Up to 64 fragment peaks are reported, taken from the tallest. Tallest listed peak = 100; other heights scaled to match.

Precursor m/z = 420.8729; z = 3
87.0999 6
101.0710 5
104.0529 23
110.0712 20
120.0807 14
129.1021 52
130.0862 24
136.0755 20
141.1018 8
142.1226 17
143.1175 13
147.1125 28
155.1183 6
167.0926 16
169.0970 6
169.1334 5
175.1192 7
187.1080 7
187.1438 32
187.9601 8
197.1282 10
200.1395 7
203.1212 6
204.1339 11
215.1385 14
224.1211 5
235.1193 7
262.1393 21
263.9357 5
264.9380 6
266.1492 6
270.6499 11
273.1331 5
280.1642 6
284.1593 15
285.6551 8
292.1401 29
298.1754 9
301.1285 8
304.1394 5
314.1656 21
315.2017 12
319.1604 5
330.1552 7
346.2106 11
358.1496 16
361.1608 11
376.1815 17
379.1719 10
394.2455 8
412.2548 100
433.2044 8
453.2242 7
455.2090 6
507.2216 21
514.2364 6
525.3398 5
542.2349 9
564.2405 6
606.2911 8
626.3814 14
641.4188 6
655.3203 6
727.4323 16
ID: (+57.02)-SPHYIVMNDK, probability 0.60; or SPH(+57.02)YIVMNDK, probability 0.15
The peaks do not settle the modification site.
Peak identities for the leading candidate:
- 147.1125: y_1
- 262.1393: y_2
- 376.1815: y_3
- 507.2216: y_4
- 606.2911: y_5
- 379.1719: b_3
- 542.2349: b_4
- 655.3203: b_5
- 129.1021: y_1-18
- 130.0862: y_1-17
- 433.2044: y_7-17^2
- 361.1608: b_3-18
- 319.1604: b_5-18^2
- 514.2364: a_4
- 104.0529: M immonium
- 110.0712: H immonium
- 136.0755: Y immonium

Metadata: The sample originates from Escherichia coli. Proteolysis: trypsin. Spectra were acquired by HCD fragmentation; the instrument was Q Exactive.